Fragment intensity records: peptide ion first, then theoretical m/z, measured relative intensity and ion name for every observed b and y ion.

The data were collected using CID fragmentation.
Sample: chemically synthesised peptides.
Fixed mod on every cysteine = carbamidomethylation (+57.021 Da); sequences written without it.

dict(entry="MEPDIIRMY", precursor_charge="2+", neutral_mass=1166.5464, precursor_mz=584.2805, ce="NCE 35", mzs=[182.081, 261.090, 313.122, 358.143, 405.713, 428.223, 454.239, 469.223, 473.170, 493.744, 518.760, 695.391, 699.338, 810.418, 855.439, 907.471, 986.480, 1036.513], intensities=[1, 17, 2, 1, 1, 1, 100, 4, 1, 3, 1, 2, 3, 1, 3, 50, 2, 1], assignment=["y1", "b2", "y2", "b3", "y6 2+", "b7 2+", "y7 2+", "y3", "b4", "b8 2+", "y8 2+", "y5", "b6", "y6", "b7", "y7", "b8", "y8"])

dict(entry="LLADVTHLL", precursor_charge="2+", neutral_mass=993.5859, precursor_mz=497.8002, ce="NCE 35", mzs=[227.175, 245.186, 291.684, 298.213, 375.711, 382.245, 384.716, 413.239, 432.253, 441.258, 483.293, 512.308, 582.361, 613.356, 697.388, 750.414, 768.425, 863.499, 881.509], intensities=[34, 2, 1, 6, 1, 4, 1, 5, 8, 4, 16, 6, 7, 2, 15, 6, 100, 6, 4], assignment=["b2", "y2", "y5 2+", "b3", "b7 2+", "y3", "y7 2+", "b4", "b8 2+", "y8 2+", "y4", "b5", "y5", "b6", "y6", "b7", "y7", "b8", "y8"])

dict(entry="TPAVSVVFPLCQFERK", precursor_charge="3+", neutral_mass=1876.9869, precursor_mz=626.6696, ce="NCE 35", mzs=[199.108, 270.145, 290.166, 303.214, 354.195, 369.213, 432.257, 434.211, 456.245, 539.279, 555.314, 579.325, 612.813, 654.382, 707.383, 711.882, 755.398, 801.451, 804.932, 840.451, 866.448, 867.414, 888.977, 898.503, 980.498, 1011.587, 1077.551, 1171.618, 1224.619, 1299.677, 1323.688, 1422.756], intensities=[3, 8, 1, 2, 1, 7, 1, 1, 2, 9, 4, 2, 7, 2, 1, 16, 100, 3, 36, 51, 1, 3, 5, 1, 1, 1, 4, 1, 1, 1, 1, 1], assignment=["b2", "b3", "y4 2+", "y2", "y5 2+", "b4", "y3", "y6 2+", "b5", "y8 2+", "b6", "y4", "y9 2+", "b7", "y5", "y11 2+", "y12 2+", "b8", "y13 2+", "y14 2+", "b15 2+", "y6", "y15 2+", "b9", "y7", "b10", "y8", "b11", "y9", "b12", "y10", "y11"])

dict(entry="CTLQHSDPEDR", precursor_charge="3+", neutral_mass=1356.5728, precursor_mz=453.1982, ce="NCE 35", mzs=[175.119, 210.098, 258.624, 262.086, 290.146, 316.138, 320.647, 359.654, 364.163, 375.170, 419.188, 421.677, 428.183, 470.203, 492.212, 503.228, 516.241, 534.724, 548.755, 592.238, 599.278, 631.268, 640.287, 718.300, 727.319, 842.346, 855.359, 939.399, 983.418], intensities=[9, 1, 36, 15, 21, 1, 10, 2, 10, 7, 10, 60, 21, 1, 7, 5, 100, 9, 58, 10, 20, 11, 3, 14, 1, 9, 4, 1, 1], assignment=["y1", "y3 2+", "y4 2+", "b2", "y2", "y5 2+", "b5 2+", "y6 2+", "b6 2+", "b3", "y3", "b7 2+", "y7 2+", "b8 2+", "y8 2+", "b4", "y4", "b9 2+", "y9 2+", "b10 2+", "y10 2+", "y5", "b5", "y6", "b6", "b7", "y7", "b8", "y8"])

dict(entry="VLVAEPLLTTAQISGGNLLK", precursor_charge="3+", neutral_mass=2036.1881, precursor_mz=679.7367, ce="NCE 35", mzs=[213.160, 244.166, 260.197, 301.187, 312.228, 373.281, 383.265, 401.245, 465.274, 487.324, 500.793, 512.308, 544.345, 551.317, 601.367, 658.383, 688.399, 722.445, 763.451, 801.483, 827.972, 835.529, 863.491, 913.025, 929.541, 969.567, 1000.579, 1037.624, 1101.626, 1108.661, 1202.674, 1236.720, 1349.804], intensities=[24, 4, 3, 1, 16, 3, 12, 10, 14, 4, 5, 28, 20, 1, 70, 11, 100, 5, 18, 39, 7, 6, 17, 35, 10, 5, 3, 2, 1, 1, 1, 1, 1], assignment=["b2", "y4 2+", "y2", "y6 2+", "b3", "y3", "b4", "y8 2+", "y9 2+", "y4", "y10 2+", "b5", "y5", "y11 2+", "y6", "y13 2+", "y7", "b7", "y15 2+", "y8", "y16 2+", "b8", "y17 2+", "y18 2+", "y9", "y19 2+", "y10", "b10", "y11", "b11", "y12", "b12", "b13"])

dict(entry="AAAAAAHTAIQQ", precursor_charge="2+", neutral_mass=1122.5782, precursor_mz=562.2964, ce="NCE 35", mzs=[214.119, 275.135, 285.156, 333.172, 356.193, 368.690, 388.219, 420.222, 425.233, 427.230, 455.741, 459.256, 489.262, 491.259, 526.778, 564.289, 665.337, 697.363, 736.374, 768.400, 839.437, 849.458, 910.474, 977.516, 981.511], intensities=[1, 28, 3, 1, 4, 1, 14, 1, 5, 2, 1, 1, 13, 5, 1, 1, 2, 3, 27, 7, 5, 100, 2, 68, 1], assignment=["b3", "y2", "b4", "b8 2+", "b5", "b9 2+", "y3", "y8 2+", "b10 2+", "b6", "y9 2+", "y4", "b11 2+", "y10 2+", "y11 2+", "b7", "b8", "y6", "b9", "y7", "y8", "b10", "y9", "b11", "y10"])

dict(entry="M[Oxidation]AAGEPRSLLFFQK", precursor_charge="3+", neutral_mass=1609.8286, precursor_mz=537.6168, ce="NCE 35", mzs=[211.624, 219.080, 275.171, 285.158, 290.117, 341.700, 347.138, 365.171, 398.242, 422.240, 465.229, 476.181, 521.771, 568.335, 569.308, 573.234, 595.305, 632.856, 661.367, 668.840, 682.392, 696.885, 729.335, 732.404, 732.869, 795.476, 816.367, 882.508, 929.451, 1042.535, 1135.662, 1189.603, 1264.705], intensities=[1, 12, 1, 1, 7, 1, 1, 1, 1, 3, 2, 14, 4, 73, 58, 1, 5, 3, 67, 3, 4, 100, 1, 23, 23, 1, 1, 1, 1, 1, 1, 1, 1], assignment=["y3 2+", "b2", "y2", "y4 2+", "b3", "y5 2+", "b4", "b7 2+", "y6 2+", "y3", "b9 2+", "b5", "b10 2+", "y9 2+", "y4", "b6", "b11 2+", "y10 2+", "y11 2+", "b12 2+", "y5", "y12 2+", "b7", "y13 2+", "b13 2+", "y6", "b8", "y7", "b9", "b10", "y9", "b11", "y10"])

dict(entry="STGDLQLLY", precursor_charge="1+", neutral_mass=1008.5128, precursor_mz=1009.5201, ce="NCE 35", mzs=[295.165, 361.135, 408.249, 474.219, 536.308, 602.278, 649.392, 715.362, 764.419, 821.440, 828.446, 922.488], intensities=[1, 1, 1, 5, 5, 11, 1, 34, 4, 2, 100, 1], assignment=["y2", "b4", "y3", "b5", "y4", "b6", "y5", "b7", "y6", "y7", "b8", "y8"])